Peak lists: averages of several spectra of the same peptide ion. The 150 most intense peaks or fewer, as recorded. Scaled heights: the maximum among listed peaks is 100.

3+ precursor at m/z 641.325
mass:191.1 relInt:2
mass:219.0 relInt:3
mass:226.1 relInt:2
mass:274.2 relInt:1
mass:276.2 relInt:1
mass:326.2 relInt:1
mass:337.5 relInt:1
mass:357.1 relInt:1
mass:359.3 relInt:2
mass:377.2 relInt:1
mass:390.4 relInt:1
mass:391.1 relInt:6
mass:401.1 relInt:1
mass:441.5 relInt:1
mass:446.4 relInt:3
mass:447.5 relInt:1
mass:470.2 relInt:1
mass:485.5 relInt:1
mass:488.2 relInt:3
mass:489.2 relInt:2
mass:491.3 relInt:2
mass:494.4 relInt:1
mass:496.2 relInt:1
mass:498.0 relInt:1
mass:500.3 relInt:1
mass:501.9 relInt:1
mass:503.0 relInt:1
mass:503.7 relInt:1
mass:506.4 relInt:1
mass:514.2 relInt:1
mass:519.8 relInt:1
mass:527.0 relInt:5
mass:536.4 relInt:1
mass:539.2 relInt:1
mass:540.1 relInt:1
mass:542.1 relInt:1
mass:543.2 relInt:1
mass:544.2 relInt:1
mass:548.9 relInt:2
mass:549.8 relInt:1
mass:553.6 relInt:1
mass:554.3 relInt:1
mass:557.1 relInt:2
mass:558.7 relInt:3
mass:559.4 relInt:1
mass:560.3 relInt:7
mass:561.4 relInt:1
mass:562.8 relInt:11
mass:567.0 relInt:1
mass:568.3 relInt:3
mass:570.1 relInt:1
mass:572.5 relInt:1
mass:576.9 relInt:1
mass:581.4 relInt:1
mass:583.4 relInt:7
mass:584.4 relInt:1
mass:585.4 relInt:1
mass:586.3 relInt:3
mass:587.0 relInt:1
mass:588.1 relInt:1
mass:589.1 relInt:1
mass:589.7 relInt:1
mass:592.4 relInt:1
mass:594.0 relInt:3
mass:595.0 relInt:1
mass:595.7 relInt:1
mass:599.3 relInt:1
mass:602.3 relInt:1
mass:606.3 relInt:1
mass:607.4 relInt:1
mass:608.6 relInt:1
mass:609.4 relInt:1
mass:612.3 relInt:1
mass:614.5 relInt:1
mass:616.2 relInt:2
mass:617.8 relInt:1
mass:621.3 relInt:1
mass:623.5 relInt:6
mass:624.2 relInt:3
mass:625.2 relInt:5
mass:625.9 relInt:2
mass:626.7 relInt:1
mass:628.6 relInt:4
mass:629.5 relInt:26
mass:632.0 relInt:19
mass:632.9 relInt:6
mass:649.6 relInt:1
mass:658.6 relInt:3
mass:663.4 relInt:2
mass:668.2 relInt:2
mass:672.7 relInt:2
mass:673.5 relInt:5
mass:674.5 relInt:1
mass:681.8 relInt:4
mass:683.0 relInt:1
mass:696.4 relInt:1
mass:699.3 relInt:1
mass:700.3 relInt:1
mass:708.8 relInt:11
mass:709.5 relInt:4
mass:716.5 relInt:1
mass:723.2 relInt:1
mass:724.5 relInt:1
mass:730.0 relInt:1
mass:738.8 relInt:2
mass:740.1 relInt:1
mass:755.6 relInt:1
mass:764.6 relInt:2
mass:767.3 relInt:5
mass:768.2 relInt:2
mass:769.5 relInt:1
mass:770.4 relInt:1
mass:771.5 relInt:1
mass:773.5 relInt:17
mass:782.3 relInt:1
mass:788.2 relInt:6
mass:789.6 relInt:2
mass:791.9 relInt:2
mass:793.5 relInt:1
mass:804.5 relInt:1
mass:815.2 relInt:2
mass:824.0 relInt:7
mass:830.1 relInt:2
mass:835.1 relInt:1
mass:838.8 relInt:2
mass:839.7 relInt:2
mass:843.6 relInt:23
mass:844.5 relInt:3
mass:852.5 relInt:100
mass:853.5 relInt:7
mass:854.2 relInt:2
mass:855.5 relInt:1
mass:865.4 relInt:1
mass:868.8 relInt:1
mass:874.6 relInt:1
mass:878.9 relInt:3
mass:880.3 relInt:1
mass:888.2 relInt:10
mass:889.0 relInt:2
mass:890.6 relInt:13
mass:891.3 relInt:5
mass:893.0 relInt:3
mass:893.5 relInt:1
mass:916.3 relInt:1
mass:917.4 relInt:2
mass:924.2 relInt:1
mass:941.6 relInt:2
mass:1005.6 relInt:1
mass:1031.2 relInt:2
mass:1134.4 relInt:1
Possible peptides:
1. FAGTETERLEDLNSLAR, probability 99%
Formula: C81H132N24O30
Source protein: Murein tetrapeptide carboxypeptidase (ldcA, P76008)
Residues: 46-62
Species: Escherichia coli
Order taken from the database: T4-E5, R8-L9, E10-D11, S14-L15, A16-R17
Labelled peaks: 446.4 y4 | 560.3 y5 | 917.4 y8 | 594.0 y10 2+ | 658.6 y11 2+ | 708.8 y12 2+ | 824.0 y14 2+ | 852.5 y15 2+ | 888.2 y16 2+ | 219.0 b2 | 625.2 b11 2+ | 681.8 b12 2+ | 738.8 b13 2+ | 838.8 b15 2+ | 843.6 y15-H2O 2+ | 562.8 y15-H2O 3+ | 488.2 b5-H2O | 773.5 y13 2+ or b14-H2O 2+ | 447.5 y4 M+1 | 561.4 y5 M+1

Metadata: The biological source of the sample is Escherichia coli. Fragmentation = CID. Fragments were measured at unit resolution, so match them within 0.5 m/z.